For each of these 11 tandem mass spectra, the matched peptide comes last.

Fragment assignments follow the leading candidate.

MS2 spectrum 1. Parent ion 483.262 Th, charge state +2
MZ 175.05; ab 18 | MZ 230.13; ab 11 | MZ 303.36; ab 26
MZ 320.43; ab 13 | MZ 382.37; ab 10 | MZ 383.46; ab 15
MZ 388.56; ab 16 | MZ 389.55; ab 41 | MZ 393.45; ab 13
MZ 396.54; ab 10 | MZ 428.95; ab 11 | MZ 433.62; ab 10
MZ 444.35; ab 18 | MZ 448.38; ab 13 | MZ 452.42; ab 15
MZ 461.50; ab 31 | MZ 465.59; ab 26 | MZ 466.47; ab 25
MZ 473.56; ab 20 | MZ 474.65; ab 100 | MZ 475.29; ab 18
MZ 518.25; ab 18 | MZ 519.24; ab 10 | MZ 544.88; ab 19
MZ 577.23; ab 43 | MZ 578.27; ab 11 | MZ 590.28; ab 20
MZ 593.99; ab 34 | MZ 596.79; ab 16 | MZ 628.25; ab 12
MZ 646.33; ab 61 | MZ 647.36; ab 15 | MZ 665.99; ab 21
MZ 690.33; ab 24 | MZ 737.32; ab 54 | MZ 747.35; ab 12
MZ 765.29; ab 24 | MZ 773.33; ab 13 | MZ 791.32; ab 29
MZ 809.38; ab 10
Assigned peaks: 175.05 y1 +R | 518.25 y4 +ELT | 646.33 y5 +Q | 577.23 b4 | 690.33 b5 +L | 791.32 b6 +T | 773.33 b6-H2O | 474.65 prec-H2O++ | 578.27 b4 M+1 | 647.36 y5 M+1
Proposed sequence: YRQELTR - 99%
Protein match: Large ribosomal subunit protein eL28 (BEMITA_LOCUS6747, A0A9P0AAR6); Order taken from the database: Y1-R2

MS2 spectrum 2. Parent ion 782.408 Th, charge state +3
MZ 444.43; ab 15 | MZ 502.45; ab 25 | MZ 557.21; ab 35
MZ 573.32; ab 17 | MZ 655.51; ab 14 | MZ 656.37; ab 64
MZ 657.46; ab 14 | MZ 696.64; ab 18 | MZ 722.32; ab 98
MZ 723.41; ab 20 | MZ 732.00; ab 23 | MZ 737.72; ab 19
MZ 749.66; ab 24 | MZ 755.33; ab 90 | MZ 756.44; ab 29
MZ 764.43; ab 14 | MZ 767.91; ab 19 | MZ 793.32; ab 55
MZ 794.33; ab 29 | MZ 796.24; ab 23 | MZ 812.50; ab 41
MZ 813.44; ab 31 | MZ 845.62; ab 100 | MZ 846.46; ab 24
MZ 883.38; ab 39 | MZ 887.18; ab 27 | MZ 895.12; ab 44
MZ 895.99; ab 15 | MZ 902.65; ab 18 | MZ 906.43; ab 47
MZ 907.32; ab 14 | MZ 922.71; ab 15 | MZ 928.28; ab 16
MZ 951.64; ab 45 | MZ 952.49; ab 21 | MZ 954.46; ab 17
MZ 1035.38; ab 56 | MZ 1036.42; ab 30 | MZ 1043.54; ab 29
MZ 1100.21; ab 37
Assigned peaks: 502.45 y4 | 573.32 y5 +A | 722.32 y6 +C[Methylthio] | 793.32 y7 +A | 906.43 y8 +L | 1035.38 y9 +E | 696.64 y12++ +ENI | 732.00 y13++ +A | 796.24 y15++ +GA | 845.62 y16++ +V | 895.12 y17++ +V | 951.64 y18++ +L | 557.21 b5 | 656.37 b6 +V | 755.33 b7 +V | 883.38 b9 +GA | 954.46 b10 +A | 887.18 b17++ | 922.71 b18++ +A | 1043.54 b20++ +EI | 1100.21 b21++ +L | 812.50 b16++ or b8 | 657.46 b6 M+1 | 723.41 y6 M+1 | 756.44 b7 M+1 | 794.33 y7 M+1 | 907.32 y8 M+1 | 1036.42 y9 M+1
Proposed sequence: SDQILVVGAAENIELAC[Methylthio]AEILK - 99%
Protein match: K Homology domain-containing protein (BEMITA_LOCUS978, A0A9P0EW62); Order taken from the database: S1-I4, G8-A9, E11-I13, E19-I20

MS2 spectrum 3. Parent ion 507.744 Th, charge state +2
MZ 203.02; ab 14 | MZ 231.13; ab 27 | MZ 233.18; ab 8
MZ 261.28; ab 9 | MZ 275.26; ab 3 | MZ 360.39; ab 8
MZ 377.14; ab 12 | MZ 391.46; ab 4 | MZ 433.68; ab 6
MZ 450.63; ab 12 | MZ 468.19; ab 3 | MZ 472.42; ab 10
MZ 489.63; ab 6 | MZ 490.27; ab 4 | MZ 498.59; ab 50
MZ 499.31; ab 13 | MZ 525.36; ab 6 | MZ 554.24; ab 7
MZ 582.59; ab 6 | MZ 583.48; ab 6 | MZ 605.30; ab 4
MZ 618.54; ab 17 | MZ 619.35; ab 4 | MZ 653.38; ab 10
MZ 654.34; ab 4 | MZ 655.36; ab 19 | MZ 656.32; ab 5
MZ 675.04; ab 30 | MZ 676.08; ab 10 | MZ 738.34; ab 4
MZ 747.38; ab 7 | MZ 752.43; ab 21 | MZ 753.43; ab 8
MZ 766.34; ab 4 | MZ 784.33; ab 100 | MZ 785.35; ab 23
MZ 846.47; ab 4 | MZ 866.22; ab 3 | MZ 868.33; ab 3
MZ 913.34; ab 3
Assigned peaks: 391.46 y3 +MLK | 554.24 y4 +Y | 655.36 y5 +T | 784.33 y6 +E | 913.34 y7 +E | 231.13 b2 +TE | 360.39 b3 +E | 868.33 b7 | 766.34 y6-H2O | 203.02 a2 | 498.59 prec-H2O++ | 656.32 y5 M+1 | 785.35 y6 M+1
Proposed sequence: TEETYMLK - 99%
Protein match: Peptidase M24 domain-containing protein (BEMITA_LOCUS7304, A0A9P0ADD1); Order taken from the database: M6-L7

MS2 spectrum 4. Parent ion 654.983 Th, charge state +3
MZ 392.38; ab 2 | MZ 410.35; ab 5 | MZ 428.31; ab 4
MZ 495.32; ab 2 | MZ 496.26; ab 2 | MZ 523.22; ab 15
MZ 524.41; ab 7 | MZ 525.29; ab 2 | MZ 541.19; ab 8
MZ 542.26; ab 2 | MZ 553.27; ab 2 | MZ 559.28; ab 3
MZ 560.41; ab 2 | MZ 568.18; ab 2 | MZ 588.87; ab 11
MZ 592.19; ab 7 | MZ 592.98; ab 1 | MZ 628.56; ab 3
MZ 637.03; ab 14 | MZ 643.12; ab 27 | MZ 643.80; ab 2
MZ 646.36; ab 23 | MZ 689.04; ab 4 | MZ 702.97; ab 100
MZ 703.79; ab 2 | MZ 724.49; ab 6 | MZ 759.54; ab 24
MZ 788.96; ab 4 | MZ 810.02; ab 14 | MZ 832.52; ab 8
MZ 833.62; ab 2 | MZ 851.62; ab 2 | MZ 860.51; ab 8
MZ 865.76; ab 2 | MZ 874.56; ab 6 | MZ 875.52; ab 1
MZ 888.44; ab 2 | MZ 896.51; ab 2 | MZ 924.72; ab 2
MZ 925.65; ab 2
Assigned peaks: 588.87 y11++ | 646.36 y12++ +D | 702.97 y13++ +I | 759.54 y14++ +I | 810.02 y15++ +T | 860.51 y16++ +T | 559.28 b5 | 428.31 b4-H2O | 541.19 b5-H2O | 542.26 b5-H2O M+1
Proposed sequence: ENTTIIDGAGSERDIESR - 99%
Protein match: Chaperonin GroEL (A0A7S5LJV6); Order taken from the database: E1-N2, G8-R18

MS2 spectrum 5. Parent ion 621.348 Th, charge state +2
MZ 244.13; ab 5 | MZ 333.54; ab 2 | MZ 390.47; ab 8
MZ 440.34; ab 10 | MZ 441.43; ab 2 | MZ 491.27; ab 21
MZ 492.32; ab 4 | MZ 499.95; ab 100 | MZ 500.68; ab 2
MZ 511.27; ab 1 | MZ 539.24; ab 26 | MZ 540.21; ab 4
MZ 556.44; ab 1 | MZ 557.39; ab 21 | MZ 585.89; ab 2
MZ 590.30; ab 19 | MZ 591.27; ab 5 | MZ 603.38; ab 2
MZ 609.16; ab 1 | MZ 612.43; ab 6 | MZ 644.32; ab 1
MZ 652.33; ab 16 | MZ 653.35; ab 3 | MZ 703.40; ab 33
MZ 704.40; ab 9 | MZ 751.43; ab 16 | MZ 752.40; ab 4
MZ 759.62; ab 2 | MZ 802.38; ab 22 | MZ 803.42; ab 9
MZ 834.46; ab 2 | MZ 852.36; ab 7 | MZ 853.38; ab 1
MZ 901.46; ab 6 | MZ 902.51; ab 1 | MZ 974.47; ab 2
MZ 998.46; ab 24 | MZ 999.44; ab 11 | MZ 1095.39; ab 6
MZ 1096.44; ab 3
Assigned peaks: 390.47 y3 +GWK | 491.27 y4 +T | 590.30 y5 +V | 703.40 y6 +L | 802.38 y7 +V | 901.46 y8 +V | 998.46 y9 +P | 499.95 y9++ | 557.39 y10++ +D | 585.89 y11++ +G | 244.13 b3 +AGD | 440.34 b5 +PV | 539.24 b6 +V | 652.33 b7 +L | 751.43 b8 +V | 852.36 b9 +T | 834.46 b9-H2O | 612.43 prec-H2O++ | 441.43 b5 M+1 | 492.32 y4 M+1 | 540.21 b6 M+1 | 591.27 y5 M+1 | 653.35 b7 M+1 | 704.40 y6 M+1 | 752.40 b8 M+1 | 803.42 y7 M+1 | 853.38 b9 M+1 | 902.51 y8 M+1 | 999.44 y9 M+1
Proposed sequence: AGDPVVLVTGWK - 99%
Order taken from the database: G10-K12

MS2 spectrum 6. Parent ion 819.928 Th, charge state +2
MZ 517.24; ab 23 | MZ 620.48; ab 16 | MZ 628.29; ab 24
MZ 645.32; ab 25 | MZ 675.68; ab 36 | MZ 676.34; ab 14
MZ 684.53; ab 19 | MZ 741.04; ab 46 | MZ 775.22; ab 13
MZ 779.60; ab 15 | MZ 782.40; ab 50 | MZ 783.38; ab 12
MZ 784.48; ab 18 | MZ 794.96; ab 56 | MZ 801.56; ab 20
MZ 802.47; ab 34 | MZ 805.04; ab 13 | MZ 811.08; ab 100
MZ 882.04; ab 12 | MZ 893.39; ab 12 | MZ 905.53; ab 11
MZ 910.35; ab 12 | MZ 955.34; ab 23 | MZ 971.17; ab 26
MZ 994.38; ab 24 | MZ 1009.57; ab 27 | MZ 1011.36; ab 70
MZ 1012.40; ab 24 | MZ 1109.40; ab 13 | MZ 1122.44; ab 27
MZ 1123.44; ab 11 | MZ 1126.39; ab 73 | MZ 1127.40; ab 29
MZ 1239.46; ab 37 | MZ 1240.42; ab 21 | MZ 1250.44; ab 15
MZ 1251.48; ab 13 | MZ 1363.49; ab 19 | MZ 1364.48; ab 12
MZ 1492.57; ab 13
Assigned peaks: 517.24 y5 | 645.32 y6 +Q | 782.40 y7 +H | 910.35 y8 +Q | 1011.36 y9 +T | 1126.39 y10 +D | 1239.46 y11 +L | 620.48 y11++ | 684.53 y12++ +Q | 741.04 y13++ +L | 784.48 y14++ +S | 628.29 b6 | 994.38 b9 +TQH | 1122.44 b10 +Q | 1250.44 b12 +GA | 1363.49 b13 +L | 1492.57 b14 +E | 893.39 y8-NH3 | 1109.40 y10-NH3 | 811.08 prec-H2O++ | 783.38 y7 M+1 | 1012.40 y9 M+1 | 1123.44 b10 M+1 | 1127.40 y10 M+1 | 1240.42 y11 M+1 | 1251.48 b12 M+1 | 1364.48 b13 M+1
Proposed sequence: ASLQLDTQHQGALEK - 99%
Protein match: non-specific serine/threonine protein kinase (BEMITA_LOCUS3582, A0A9P0G4C6); Order taken from the database: G11-A12

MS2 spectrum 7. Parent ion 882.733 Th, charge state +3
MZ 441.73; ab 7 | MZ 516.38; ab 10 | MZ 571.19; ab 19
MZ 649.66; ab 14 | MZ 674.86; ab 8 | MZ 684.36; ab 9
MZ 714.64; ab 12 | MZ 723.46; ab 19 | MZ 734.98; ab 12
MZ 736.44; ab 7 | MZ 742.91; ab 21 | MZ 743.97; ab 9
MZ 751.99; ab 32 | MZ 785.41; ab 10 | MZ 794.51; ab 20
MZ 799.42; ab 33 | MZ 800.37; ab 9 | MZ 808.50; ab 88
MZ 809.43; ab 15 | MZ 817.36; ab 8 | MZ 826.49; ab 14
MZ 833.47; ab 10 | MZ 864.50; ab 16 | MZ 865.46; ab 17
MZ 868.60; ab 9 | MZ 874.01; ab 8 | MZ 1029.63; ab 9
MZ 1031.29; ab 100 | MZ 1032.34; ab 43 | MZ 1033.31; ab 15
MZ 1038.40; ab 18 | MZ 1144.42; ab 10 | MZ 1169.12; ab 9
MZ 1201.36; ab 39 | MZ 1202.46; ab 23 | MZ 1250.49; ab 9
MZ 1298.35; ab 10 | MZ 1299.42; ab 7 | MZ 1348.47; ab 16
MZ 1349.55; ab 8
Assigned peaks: 571.19 y4 | 684.36 y5 +I | 785.41 y6 +T | 441.73 y7++ +P | 1031.29 y8 +C[Methylthio] | 516.38 y8++ | 1144.42 y9 +I | 1201.36 y10 +G | 1348.47 y11 +F | 674.86 y11++ | 1298.35 b12 | 649.66 b12++ | 723.46 b13++ +F | 751.99 b14++ +G | 808.50 b15++ +I | 1038.40 b19++ | 1169.12 b21++ +FN | 799.42 b15-H2O++ | 742.91 b14-H2O++ or y19-H2O+++ | 1032.34 y8 M+1 | 1202.46 y10 M+1 | 1299.42 b12 M+1 | 1349.55 y11 M+1
Proposed sequence: ESGQTVDHETDVFGIC[Methylthio]PTIFNYK - 90%
Order taken from the database: E1-V12, F20-N21, Y22-K23

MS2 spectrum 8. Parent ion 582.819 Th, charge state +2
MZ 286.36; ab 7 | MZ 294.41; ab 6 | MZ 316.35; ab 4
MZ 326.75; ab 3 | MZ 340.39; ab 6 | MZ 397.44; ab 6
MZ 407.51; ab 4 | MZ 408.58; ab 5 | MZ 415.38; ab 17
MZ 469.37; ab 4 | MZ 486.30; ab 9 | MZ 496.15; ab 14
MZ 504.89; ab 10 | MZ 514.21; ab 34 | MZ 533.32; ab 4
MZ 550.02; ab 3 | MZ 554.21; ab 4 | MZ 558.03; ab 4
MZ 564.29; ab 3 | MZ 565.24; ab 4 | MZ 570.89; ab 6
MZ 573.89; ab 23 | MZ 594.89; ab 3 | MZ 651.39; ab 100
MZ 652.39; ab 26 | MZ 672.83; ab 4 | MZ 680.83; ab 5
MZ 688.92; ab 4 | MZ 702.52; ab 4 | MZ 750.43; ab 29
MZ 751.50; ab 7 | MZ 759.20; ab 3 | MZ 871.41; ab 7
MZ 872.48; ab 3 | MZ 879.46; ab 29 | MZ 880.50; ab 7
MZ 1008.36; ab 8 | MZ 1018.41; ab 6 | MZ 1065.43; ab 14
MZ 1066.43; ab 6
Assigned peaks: 554.21 y4 | 651.39 y5 +P | 750.43 y6 +V | 879.46 y7 +E | 504.89 y8++ +E | 1065.43 y9 +G | 533.32 y9++ | 415.38 b4 | 514.21 b5 +V | 871.41 b8 +PFL | 1018.41 b9 +F | 496.15 b5-H2O | 486.30 a5 | 573.89 prec-H2O++ | 652.39 y5 M+1 | 751.50 y6 M+1 | 872.48 b8 M+1 | 880.50 y7 M+1 | 1066.43 y9 M+1
Proposed sequence: VGEEVPFLFK - 99%
Protein match: Ketoreductase domain-containing protein (BEMITA_LOCUS8388, A0A9P0ADP8); Order taken from the database: F7-L8

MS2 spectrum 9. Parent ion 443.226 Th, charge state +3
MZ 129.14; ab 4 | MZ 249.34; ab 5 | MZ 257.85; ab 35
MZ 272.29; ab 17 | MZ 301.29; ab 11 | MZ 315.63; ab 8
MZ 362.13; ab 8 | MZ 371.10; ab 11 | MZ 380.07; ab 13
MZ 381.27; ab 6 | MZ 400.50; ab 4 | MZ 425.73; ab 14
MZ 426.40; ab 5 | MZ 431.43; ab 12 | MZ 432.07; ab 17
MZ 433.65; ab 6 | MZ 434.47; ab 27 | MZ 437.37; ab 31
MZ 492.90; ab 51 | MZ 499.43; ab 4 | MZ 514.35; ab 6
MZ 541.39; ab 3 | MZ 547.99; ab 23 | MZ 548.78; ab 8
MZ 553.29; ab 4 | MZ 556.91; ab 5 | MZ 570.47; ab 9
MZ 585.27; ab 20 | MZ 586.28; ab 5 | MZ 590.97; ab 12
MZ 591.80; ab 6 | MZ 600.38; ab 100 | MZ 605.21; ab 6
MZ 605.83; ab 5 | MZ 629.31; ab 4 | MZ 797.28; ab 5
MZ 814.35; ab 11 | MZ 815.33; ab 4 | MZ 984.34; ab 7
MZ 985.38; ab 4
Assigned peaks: 272.29 y2 +PR | 514.35 y4 +NK | 257.85 y4++ | 629.31 y5 +D | 380.07 y6++ +E | 984.34 y8 +PE | 492.90 y8++ | 556.91 y9++ +Q | 600.38 y10++ +S | 570.47 b5 | 814.35 b7 +ED | 547.99 y9-H2O++ | 553.29 b5-NH3 | 371.10 y6-H2O++ or y6-NH3++ | 437.37 prec-H2O+++ | 815.33 b7 M+1 | 985.38 y8 M+1
Proposed sequence: KSQPEEDNKPR - 99%
Protein match: Chromo domain-containing protein (BEMITA_LOCUS2125, A0A9P0A3S6); Order taken from the database: P4-E5, N8-K9, P10-R11

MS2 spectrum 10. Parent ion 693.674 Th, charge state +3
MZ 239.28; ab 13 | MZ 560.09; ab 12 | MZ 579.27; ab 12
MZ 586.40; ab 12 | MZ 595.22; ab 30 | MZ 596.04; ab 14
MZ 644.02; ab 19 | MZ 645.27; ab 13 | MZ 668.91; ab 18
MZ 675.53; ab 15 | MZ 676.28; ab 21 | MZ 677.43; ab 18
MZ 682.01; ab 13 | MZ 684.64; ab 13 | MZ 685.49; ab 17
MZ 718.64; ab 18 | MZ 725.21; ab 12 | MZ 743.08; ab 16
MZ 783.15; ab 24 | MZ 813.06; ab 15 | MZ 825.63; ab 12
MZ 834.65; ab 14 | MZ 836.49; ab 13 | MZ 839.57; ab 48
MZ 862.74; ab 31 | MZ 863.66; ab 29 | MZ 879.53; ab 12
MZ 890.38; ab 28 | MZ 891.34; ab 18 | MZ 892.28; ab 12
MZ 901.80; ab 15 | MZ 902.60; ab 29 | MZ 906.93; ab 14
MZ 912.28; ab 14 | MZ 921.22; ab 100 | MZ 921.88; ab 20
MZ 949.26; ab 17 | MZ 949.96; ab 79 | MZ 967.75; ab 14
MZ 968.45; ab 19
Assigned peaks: 644.02 y5 | 743.08 y6 +V | 595.22 b11++ | 668.91 b12++ +F | 718.64 b13++ +V | 783.15 b14++ +E | 839.57 b15++ +L | 921.22 b16++ +Y | 949.96 b17++ +G | 725.21 y6-H2O | 586.40 b11-H2O++ or y10-H2O++ | 890.38 y7 or b8
Proposed sequence: YRDIGDGLDLAFVELYGY - 99%
Protein match: Tropomyosin (BEMITA_LOCUS3840, A0A9P0C8M7); Order taken from the database: Y1-A11

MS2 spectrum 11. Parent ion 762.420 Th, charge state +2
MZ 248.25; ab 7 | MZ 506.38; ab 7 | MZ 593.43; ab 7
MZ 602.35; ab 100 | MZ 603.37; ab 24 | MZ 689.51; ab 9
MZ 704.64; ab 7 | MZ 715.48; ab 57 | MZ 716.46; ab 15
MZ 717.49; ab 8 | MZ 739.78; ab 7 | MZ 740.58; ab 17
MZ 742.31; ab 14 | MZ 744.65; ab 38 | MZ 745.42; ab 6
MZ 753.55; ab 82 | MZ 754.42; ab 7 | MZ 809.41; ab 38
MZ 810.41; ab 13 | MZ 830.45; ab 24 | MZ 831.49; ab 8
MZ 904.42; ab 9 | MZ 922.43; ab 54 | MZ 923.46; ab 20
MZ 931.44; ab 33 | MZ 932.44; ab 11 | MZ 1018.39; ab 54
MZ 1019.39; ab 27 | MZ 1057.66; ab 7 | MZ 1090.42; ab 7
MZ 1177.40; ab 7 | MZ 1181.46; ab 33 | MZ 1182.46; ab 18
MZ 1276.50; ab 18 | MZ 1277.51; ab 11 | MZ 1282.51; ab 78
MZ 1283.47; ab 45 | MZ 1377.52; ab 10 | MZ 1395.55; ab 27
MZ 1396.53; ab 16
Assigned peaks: 248.25 y2 +TK | 602.35 y6 | 715.48 y7 +I | 830.45 y8 +D | 931.44 y9 +T | 1018.39 y10 +S | 1181.46 y11 +Y | 1282.51 y12 +T | 1395.55 y13 +I | 506.38 b4 | 593.43 b5 +S | 809.41 b7 +TD | 922.43 b8 +I | 1090.42 b10 +PA | 1177.40 b11 +S | 1276.50 b12 +V | 1377.52 b13 +T | 904.42 b8-H2O | 689.51 b13++ or y13-H2O++ | 753.55 prec-H2O++ | 603.37 y6 M+1 | 716.46 y7 M+1 | 810.41 b7 M+1 | 831.49 y8 M+1 | 923.46 b8 M+1 | 932.44 y9 M+1 | 1182.46 y11 M+1 | 1277.51 b12 M+1 | 1283.47 y12 M+1 | 1396.53 y13 M+1
Proposed sequence: KITYSTDIPASVTK - 99%
Protein match: 3-hydroxyacyl-CoA dehydrogenase (BEMITA_LOCUS1537, A0A9P0C818); Order taken from the database: P9-A10

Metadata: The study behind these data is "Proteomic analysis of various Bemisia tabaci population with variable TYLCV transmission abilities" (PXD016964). The material is from Bemisia tabaci. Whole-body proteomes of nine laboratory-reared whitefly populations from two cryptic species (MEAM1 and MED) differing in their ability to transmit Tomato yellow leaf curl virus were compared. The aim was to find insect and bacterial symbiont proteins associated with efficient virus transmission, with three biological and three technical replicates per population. Experimental condition: material: whole adult insects; medium: cotton seedlings. Digestion of the proteins employed trypsin. What were the spectra measured on? LTQ Orbitrap Velos. MS2 resolution: low (0.5 m/z tolerance).